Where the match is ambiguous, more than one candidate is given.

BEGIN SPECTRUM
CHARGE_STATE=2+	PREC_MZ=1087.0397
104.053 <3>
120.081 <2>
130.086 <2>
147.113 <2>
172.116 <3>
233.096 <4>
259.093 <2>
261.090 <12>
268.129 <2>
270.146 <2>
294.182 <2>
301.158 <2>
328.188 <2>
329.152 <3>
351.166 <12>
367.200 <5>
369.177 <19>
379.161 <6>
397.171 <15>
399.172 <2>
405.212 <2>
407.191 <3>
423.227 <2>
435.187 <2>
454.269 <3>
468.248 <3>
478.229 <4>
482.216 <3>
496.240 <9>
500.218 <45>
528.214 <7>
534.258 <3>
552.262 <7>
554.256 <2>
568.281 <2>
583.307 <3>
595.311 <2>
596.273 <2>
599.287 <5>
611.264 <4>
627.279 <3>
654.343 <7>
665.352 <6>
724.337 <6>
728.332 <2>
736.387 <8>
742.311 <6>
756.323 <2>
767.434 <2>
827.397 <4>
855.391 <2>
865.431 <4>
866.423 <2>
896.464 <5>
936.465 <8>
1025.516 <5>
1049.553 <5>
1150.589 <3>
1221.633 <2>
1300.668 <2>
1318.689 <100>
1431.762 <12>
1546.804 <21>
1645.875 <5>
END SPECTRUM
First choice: MEN[-17.0265]GIVDLPATLAEALEEFK
ID confidence: likely
Other possibilities: n/a
Measured neutral mass: 2172.065 Da
Peak labels: 104.053: imm. M; 120.081: imm. F; 130.086: y1-NH3; 147.113: y1; 233.096: a2; 259.093: internal-EE; 261.090: b2; 268.129: internal-N[-17.0265]GI; 270.146: internal-PAT; 294.182: y2; 328.188: internal-IVD; 367.200: internal-N[-17.0265]GIV; 397.171: internal-EN[-17.0265]GI; 405.212: y3-H2O; 423.227: y3; 454.269: internal-PATLA; 500.218: a5; 528.214: b5; 534.258: y4-H2O; 552.262: y4; 583.307: internal-PATLAE; 599.287: a6; 627.279: b6; 665.352: y5; 736.387: y6; 742.311: b7; 827.397: a8; 855.391: b8; 865.431: y7; 936.465: y8; 1049.553: y9; 1150.589: y10; 1221.633: y11; 1300.668: y12-H2O; 1318.689: y12; 1431.762: y13; 1546.804: y14; 1645.875: y15

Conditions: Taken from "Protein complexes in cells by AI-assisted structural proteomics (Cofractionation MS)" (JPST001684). The material is from Bacillus subtilis subsp. subtilis str. 168. Experimental condition: strain: 168. Digestion: trypsin. Data acquired on Q Exactive.